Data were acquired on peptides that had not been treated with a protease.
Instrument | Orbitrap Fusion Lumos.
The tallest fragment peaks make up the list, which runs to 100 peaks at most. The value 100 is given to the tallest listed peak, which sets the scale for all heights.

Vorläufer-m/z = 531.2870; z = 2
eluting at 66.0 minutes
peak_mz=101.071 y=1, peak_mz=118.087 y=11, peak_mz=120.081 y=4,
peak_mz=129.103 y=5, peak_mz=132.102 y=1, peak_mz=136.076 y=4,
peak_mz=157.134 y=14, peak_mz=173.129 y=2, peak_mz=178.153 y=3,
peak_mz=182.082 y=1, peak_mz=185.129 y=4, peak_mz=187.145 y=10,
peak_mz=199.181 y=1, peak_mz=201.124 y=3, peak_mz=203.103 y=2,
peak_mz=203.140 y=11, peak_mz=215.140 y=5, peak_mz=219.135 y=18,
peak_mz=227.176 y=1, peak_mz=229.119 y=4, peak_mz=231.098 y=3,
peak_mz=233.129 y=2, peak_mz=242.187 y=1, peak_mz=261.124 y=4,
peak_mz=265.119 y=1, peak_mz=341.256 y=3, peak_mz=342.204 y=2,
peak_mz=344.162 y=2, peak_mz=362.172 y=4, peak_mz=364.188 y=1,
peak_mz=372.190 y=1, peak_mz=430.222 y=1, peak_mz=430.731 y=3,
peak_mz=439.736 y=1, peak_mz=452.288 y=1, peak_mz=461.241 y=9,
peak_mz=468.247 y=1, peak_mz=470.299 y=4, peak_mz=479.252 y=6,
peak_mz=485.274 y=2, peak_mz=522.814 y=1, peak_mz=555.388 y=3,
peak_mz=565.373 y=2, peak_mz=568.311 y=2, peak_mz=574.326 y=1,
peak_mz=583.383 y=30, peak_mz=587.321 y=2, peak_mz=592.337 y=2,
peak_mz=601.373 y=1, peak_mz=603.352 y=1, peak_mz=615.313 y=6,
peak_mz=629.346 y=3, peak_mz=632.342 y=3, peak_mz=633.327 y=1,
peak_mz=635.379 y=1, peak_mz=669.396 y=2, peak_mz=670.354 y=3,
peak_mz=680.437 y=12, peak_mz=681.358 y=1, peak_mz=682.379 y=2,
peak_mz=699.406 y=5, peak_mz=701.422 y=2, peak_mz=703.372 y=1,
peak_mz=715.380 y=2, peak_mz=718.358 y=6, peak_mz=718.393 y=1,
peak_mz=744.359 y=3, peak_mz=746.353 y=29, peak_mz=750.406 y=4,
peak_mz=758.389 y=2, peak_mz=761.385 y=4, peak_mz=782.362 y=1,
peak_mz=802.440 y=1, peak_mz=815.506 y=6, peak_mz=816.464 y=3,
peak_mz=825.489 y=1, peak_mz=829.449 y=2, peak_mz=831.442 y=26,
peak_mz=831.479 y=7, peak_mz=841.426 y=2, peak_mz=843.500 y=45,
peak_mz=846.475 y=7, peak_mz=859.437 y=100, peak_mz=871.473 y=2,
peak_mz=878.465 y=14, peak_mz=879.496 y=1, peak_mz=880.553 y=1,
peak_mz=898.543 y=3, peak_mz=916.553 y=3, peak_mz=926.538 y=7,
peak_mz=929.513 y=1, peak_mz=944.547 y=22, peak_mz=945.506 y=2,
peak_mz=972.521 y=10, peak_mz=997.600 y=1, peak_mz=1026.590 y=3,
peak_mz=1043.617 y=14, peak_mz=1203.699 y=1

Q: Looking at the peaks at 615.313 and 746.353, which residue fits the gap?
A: The distance between the peaks is 131.040, which fits the residue mass of methionine (M), 131.040.

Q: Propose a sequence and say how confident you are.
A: TEIRDMLLA (confidence 99%)

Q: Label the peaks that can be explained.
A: {"203.140": "y2", "718.393": "y6", "831.479": "y7", "231.098": "b2", "615.313": "b5", "746.353": "b6", "859.437": "b7", "430.222": "b7^2", "972.521": "b8", "185.129": "y2-H2O", "841.426": "b7-H2O", "203.103": "a2", "587.321": "a5", "718.358": "a6", "831.442": "a7"}
Apparently also in the isolation window: KLVELPYTV [z=2] - y1 118.087, y2 219.135, b2 242.187, b3 341.256, b4 470.299, y4 479.252, b5 583.383, y5 592.337, b6 680.437, b7 843.500, b8 944.547